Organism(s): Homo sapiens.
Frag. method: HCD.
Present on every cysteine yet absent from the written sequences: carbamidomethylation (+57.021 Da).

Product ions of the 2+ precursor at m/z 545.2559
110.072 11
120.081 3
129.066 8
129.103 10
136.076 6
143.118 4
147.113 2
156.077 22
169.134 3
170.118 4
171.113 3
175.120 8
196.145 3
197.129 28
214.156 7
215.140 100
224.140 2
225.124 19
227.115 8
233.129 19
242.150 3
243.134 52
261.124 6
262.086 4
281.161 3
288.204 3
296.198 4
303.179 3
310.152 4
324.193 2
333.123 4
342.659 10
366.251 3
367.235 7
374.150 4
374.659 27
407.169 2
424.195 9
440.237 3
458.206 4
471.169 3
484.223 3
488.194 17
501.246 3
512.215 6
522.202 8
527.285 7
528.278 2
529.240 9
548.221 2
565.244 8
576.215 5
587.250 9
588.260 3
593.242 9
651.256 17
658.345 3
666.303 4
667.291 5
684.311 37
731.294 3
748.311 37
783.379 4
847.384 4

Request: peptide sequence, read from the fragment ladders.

The neutral mass of the precursor (m/z 545.2559, 2+) is 1088.497 Da.

Series: y; read from: C-terminus; start: water plus a proton (19.018):
y1 156.077: +137.059 = H
y2 227.115: +71.038 = A
y3 374.150: +147.035 = M(+15.99)
y4 488.194: +114.044 = N
y5 651.256: +163.062 = Y
y6 748.311: +97.055 = P
y7 847.384: +99.073 = V
Subtract the last y ion from the whole peptide (MH+): 242.12 = tentatively E + L/I, or K + N, or N + Q, order unknown

Together the steps give [gap 242.12]VPYNM[+15.9949]AH, with each open stretch written as its mass.

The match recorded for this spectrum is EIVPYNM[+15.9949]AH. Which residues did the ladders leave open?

The gap of 242.12 is EI, calculated 242.127.
Calculated mass 1088.496 Da; observed 1088.497 Da.

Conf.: 0.99
Explained peaks: H immonium 110.072, Y immonium 136.076, y(1) 156.077, int(VP-CO) 169.134, int(VP) 197.129, a(2) 215.140, b(2)-H2O 225.124, y(2) 227.115, int(PY-CO) 233.129, b(2) 243.134, int(PY) 261.124, int(NM[+15.9949]) 262.086, y(3)-CH4SO 310.152, b(3)-H2O 324.193, int(NM[+15.9949]A) 333.123, y(6)-CH4SO 2+ 342.659, y(3) 374.150, y(6) 2+ 374.659, y(7) 2+ 424.195, y(4)-NH3 471.169, y(4) 488.194, int(PYNM[+15.9949]) 522.202, int(PYNM[+15.9949]A) 593.242, y(5) 651.256, y(6)-CH4SO 684.311, y(6) 748.311, y(7)-CH4SO 783.379, y(7) 847.384